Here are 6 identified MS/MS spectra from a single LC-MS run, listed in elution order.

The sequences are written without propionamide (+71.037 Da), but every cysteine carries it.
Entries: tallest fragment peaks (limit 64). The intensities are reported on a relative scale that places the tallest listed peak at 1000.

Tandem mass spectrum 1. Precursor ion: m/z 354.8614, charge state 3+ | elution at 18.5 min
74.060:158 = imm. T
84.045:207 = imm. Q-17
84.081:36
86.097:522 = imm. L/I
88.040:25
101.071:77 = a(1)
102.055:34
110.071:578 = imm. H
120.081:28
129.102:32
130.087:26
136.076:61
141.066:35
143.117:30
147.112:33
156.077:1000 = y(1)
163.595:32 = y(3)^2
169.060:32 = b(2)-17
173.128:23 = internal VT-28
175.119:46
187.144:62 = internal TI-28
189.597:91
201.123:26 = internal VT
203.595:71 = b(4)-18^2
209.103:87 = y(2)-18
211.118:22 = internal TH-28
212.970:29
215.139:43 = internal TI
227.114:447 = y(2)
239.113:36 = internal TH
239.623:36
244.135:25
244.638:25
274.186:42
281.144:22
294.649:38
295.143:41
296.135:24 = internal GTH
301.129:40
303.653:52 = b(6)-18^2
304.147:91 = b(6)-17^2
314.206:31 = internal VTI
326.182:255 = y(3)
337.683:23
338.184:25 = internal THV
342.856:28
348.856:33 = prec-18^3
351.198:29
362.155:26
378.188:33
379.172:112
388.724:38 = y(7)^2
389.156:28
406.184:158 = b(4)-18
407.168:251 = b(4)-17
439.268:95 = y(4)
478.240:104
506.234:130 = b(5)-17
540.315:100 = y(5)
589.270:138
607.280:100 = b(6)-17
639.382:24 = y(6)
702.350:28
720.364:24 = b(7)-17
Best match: QGTHVTIVAH
Assignment confidence: 99%
Modified residues: none
Mass error: +0.5 ppm
Backbone bonds with an ion: 7 of 9
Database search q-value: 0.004

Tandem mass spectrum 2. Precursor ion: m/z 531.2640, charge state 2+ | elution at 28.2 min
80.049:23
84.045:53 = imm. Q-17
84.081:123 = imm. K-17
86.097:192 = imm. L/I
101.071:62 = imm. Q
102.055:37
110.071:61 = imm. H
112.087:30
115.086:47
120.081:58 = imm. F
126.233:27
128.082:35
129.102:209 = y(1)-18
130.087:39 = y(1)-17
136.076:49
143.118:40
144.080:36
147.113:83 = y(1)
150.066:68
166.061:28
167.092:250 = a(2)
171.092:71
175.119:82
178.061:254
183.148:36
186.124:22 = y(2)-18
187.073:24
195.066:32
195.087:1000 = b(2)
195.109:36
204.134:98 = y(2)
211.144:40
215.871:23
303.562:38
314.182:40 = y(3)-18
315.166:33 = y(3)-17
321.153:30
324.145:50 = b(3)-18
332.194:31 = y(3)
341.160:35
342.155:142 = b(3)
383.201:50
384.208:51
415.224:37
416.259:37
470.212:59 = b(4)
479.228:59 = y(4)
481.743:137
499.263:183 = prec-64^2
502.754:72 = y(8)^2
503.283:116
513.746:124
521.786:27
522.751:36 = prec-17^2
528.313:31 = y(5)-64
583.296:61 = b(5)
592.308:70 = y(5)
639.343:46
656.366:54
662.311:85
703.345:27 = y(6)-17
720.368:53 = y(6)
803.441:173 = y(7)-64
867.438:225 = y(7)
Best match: GHFQLM[Oxidation]QGK
Assignment confidence: 99%
Modified residues: oxidation on M6
Mass error: +1.0 ppm
Backbone bonds with an ion: 8 of 8
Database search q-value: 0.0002

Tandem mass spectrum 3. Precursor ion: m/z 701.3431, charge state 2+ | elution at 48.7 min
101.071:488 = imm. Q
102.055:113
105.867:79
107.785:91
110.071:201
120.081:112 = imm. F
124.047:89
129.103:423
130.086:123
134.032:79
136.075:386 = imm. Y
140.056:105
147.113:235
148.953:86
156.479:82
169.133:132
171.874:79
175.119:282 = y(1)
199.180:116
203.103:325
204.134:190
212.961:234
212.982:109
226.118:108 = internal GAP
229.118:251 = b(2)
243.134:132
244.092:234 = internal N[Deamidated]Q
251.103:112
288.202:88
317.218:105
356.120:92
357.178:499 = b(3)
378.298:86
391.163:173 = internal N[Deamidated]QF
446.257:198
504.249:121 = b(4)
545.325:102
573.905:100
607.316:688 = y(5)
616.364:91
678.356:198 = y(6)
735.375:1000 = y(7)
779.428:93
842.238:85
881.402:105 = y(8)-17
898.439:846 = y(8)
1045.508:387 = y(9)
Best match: IN[Deamidated]QFYGAPTAYR
Assignment confidence: 98%
Modified residues: deamidation on N2
Mass error: -0.6 ppm
Backbone bonds with an ion: 7 of 11
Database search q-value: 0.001

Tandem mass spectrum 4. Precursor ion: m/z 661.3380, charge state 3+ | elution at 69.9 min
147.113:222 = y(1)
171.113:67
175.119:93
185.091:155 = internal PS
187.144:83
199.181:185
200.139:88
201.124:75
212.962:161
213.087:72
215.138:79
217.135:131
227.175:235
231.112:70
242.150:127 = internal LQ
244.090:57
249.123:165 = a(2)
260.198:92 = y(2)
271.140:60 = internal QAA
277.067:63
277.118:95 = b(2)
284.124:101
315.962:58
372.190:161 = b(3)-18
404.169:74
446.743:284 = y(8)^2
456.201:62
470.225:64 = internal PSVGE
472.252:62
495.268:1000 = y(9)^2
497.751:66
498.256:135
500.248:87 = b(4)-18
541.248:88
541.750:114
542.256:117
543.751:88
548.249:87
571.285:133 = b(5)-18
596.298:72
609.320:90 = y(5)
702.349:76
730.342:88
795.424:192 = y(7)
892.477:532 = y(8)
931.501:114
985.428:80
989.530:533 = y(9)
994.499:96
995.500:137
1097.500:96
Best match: EFLQAAETTPPSVGEYLK at M+2
Assignment confidence: 90%
Modified residues: none
Backbone bonds with an ion: 7 of 17
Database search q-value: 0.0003

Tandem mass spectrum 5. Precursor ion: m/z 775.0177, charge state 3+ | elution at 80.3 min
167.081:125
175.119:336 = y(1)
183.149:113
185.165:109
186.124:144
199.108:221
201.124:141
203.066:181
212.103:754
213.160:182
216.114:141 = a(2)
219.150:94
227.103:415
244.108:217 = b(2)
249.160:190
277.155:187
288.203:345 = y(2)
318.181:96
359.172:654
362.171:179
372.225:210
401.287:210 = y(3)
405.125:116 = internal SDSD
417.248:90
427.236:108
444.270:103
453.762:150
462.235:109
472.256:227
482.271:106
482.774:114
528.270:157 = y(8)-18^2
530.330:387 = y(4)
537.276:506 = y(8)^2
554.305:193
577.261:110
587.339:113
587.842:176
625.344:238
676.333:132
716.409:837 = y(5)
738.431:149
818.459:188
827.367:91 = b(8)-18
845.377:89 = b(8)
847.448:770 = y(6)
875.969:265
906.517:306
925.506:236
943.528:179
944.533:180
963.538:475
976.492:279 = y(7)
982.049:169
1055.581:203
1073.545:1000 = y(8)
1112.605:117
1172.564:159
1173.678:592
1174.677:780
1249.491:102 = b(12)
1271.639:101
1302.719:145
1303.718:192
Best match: GWSGQESLSDSDPEMWELLR at M+1
Assignment confidence: 99%
Modified residues: none
Backbone bonds with an ion: 10 of 19
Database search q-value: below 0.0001

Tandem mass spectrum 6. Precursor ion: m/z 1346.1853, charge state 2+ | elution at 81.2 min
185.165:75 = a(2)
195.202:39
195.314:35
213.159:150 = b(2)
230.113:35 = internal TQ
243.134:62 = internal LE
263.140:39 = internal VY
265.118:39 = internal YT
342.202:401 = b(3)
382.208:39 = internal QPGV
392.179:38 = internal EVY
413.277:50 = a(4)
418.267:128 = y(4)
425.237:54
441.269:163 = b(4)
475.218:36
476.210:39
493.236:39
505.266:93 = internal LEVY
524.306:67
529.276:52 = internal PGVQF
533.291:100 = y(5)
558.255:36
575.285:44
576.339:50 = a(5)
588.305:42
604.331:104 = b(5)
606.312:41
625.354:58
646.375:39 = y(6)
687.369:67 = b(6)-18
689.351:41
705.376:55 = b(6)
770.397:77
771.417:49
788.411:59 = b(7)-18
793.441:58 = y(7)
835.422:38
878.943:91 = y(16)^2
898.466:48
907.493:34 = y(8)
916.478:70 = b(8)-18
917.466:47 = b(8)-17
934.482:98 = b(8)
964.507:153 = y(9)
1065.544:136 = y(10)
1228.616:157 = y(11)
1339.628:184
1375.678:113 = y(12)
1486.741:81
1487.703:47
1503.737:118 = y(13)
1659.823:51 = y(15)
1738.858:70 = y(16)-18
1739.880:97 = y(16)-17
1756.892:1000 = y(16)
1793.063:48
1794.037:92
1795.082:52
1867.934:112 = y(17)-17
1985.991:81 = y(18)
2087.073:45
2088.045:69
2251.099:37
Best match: VLEVYTTQPGVQFYTGNFLDGTLK at M+1
Assignment confidence: 90%
Modified residues: none
Backbone bonds with an ion: 17 of 23

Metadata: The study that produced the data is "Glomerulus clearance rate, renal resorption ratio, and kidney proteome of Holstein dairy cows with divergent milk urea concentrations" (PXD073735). The sample was prepared from Bos taurus. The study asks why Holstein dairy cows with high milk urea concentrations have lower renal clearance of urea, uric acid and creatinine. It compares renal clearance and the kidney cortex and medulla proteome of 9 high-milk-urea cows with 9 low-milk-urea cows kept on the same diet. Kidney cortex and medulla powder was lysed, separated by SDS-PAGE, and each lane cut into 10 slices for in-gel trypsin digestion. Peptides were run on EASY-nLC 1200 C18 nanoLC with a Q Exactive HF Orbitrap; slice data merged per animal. The sample: strain: German Holstein; material: kidney cortex and medulla; medium: total mixed ration, 15% crude protein. Protease for the digest: trypsin. The mass spectrometer was Q Exactive HF.